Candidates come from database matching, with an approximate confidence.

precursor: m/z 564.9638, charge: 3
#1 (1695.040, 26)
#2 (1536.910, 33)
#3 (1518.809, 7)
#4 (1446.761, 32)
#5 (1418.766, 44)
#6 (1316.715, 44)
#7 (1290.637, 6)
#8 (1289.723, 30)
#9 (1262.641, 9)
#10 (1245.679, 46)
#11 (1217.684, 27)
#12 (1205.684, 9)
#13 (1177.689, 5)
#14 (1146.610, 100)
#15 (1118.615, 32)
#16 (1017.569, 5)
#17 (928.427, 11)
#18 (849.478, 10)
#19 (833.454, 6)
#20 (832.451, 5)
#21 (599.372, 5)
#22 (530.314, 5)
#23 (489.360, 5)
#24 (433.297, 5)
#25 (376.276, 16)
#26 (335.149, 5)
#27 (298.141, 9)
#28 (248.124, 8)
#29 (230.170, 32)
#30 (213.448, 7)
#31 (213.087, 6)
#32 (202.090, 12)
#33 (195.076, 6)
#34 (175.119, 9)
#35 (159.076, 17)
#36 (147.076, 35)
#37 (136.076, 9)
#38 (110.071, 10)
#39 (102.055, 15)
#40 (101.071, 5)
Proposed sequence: [TMT6plex]-GGVSYRPAEVAETGA
Est. probability: 0.99
Mods: a TMT 6/10/11-plex tag on the N-terminus
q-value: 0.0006
Measured neutral mass: 1691.870 Da
Matched peaks: 1146.610 b9, 1245.679 b10, 1316.715 b11, 147.076 y2, 1118.615 a9, 230.170 intact tag, 1217.684 a10, 102.055 imm E, 849.478 b6, 136.076 imm Y, 298.141 internal PAE, 248.124 y3, 832.451 b6-17, 530.314 b4, 1017.569 b8

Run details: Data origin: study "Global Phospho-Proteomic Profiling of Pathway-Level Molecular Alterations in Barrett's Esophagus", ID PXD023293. Organism(s): Homo sapiens. Pilot study mapping proteome and phosphoproteome changes in Barrett's esophagus lesions versus paired adjacent normal squamous tissue and biopsies from non-Barrett's patients. Two cohorts of ten biopsies each (discovery, deeply fractionated; validation, shallow) were TMT-multiplexed, with phosphopeptide enrichment. The sample: material: esophageal biopsy; multiplexed: Barrett's esophagus, paired adjacent normal and non-Barrett's control biopsies. The proteins underwent trypsin digestion. Instrument of acquisition: Q Exactive HF-X. The software merged each recognised isotope cluster into one peak at charge 1.